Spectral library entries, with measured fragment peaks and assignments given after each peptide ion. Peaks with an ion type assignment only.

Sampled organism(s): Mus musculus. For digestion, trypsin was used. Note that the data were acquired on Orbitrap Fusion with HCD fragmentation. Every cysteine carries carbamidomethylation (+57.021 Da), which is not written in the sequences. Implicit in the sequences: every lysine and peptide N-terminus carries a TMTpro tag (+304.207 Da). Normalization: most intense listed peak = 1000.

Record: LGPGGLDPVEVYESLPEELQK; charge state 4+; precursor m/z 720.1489
(136.076,187) (immonium Y), (169.134,167) (int(PV-CO)), (197.129,176) (int(PV)), (227.103,258) (int(PE)), (229.119,86) (int(LD)), (305.214,77) (tag ion), (312.156,94) (int(DPV)), (326.172,292) (int(LDP))
(356.146,325) (int(PEE)), (362.136,97) (int(YES-H2O)), (380.146,88) (int(YES)), (418.300,321) (b1), (425.240,103) (int(LDPV)), (441.199,85) (int(DPVE)), (451.321,635) (y1), (475.321,275) (b2)
(524.305,168) (y6^2), (562.354,136) (y2-NH3), (579.380,383) (y2), (629.395,124) (b4), (686.417,422) (b5), (692.464,172) (y3), (799.502,223) (b6), (914.528,1000) (b7)
(1047.602,440) (y6), (1239.687,105) (b10)
How sure: high